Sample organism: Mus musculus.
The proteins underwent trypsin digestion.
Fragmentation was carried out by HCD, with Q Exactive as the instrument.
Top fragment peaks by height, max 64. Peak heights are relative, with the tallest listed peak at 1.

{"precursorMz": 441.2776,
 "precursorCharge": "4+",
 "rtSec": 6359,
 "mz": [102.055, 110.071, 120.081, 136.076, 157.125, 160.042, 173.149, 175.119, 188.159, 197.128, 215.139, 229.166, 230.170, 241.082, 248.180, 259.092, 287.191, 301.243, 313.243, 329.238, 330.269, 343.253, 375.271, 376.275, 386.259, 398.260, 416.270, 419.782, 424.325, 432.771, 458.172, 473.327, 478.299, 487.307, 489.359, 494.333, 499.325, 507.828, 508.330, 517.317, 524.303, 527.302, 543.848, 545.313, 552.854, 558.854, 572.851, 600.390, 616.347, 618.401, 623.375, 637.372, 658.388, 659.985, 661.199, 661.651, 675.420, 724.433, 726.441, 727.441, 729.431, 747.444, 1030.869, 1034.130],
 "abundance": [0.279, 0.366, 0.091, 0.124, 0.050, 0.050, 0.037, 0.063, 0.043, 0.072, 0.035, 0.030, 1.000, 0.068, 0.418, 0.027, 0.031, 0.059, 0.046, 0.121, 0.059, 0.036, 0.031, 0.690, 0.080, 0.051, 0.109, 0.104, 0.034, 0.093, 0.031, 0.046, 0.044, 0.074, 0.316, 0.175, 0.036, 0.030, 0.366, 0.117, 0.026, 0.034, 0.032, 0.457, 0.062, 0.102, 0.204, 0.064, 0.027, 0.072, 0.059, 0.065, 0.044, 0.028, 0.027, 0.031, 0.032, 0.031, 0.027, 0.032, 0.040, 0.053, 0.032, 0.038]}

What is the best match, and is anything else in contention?
[+229.1629]-VSELK[+229.1629]EELK[+229.1629], 99%

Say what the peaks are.
whole tag (230.170), y1 (376.275), b3 (545.313), b5(2+) (508.330), y2 (489.359), imm E (102.055), b6(2+) (572.851), b1 (329.238), a3 (517.317), b2 (416.270), internal-K[+229.1629]E (487.307), y3 (618.401), internal-EE-H2O (241.082), b7(2+) (637.372), y3-H2O (600.390), y5(2+) (552.854), a1 (301.243), y4 (747.444), b2-H2O (398.260), y4-H2O (729.431), b5-H2O(2+) (499.325), b3-H2O (527.302), y5-H2O(2+) (543.848), internal-EE (259.092), internal-K[+229.1629]EE (616.347)